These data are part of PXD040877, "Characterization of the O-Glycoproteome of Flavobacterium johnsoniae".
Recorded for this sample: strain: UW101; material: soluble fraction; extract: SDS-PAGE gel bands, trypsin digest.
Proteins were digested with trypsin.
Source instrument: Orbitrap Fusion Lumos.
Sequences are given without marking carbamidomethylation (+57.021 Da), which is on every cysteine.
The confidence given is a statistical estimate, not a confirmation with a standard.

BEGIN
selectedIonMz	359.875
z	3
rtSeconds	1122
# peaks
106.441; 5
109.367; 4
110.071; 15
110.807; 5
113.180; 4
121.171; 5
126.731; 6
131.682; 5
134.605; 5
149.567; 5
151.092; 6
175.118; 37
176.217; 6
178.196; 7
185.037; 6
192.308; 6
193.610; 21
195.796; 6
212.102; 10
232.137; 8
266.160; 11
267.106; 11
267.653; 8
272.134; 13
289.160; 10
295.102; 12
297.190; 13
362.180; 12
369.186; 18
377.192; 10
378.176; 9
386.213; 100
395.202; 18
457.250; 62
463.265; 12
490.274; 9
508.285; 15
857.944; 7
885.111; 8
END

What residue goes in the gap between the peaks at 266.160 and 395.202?
The gap comes to 129.042. The residue that fits is glutamate (E), residue mass 129.043.

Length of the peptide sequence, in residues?
Length: 9 residues.

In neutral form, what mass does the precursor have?
1076.603 Da, found by subtracting 1.00728 from the m/z and multiplying the difference by 3.

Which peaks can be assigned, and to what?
{"386.213": "y3", "457.250": "y4", "175.118": "y1", "193.610": "y3++", "395.202": "b3", "369.186": "y3-NH3", "508.285": "b4", "110.071": "immonium H", "272.134": "y2-NH3", "266.160": "b2", "267.106": "int HE", "289.160": "y2", "377.192": "b3-H2O", "212.102": "int PN", "490.274": "b4-H2O", "378.176": "b3-NH3"}

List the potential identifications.
KHEIIAPNR
ID confidence: 99%
Not ruled out: none in contention

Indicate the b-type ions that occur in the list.
b2, b3 and b4.

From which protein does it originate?
Uncharacterized protein (Fjoh_4367, A5FBP1), residues 83 to 91.

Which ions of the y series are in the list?
y1, y2, y3 and y4.